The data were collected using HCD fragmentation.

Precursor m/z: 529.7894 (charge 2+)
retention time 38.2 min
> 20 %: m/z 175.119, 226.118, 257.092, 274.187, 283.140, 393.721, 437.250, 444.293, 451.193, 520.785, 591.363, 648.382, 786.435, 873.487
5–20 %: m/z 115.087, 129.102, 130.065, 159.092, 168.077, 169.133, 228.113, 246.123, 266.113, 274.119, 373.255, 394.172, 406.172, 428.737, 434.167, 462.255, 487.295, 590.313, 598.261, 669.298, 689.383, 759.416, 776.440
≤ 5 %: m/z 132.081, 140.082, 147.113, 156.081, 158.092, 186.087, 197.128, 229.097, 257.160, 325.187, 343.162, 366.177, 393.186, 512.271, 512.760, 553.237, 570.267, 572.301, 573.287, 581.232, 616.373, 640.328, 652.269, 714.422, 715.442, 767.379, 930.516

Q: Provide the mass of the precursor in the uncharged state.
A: Applying (m/z − 1.00728) × 2 yields 1057.564 Da.

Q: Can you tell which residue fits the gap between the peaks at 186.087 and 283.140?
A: A gap of 97.053 fits proline (P), residue mass 97.053.

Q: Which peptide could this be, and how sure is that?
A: QGPQGFAVVR (very high)

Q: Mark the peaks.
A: y1 at 175.119; y2 at 274.187; y3 at 373.255; y4 at 444.293; y5 at 591.363; y6 at 648.382; y7 at 776.440; y8 at 873.487; y8++ at 437.250; y9 at 930.516; b2 at 186.087; b3 at 283.140; y2-NH3 at 257.160; y7-NH3 at 759.416; y8-NH3++ at 428.737; b2-H2O at 168.077; b3-NH3 at 266.113; b4-H2O at 393.186; b4-NH3 at 394.172; b5-NH3 at 451.193; b6-NH3 at 598.261; b7-NH3 at 669.298; b8-H2O at 767.379; a2 at 158.092; precursor-H2O++ at 520.785; int. PQ at 226.118

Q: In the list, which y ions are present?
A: y1, y2, y3, y4, y5, y6, y7, y8 and y9.

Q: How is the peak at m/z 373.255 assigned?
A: The peak at m/z 373.255 comes from y3, that is, the last 3 residues (VVR), charge 1+.

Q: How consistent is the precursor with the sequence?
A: Error in ppm: -2.5 (calculated m/z 529.7907).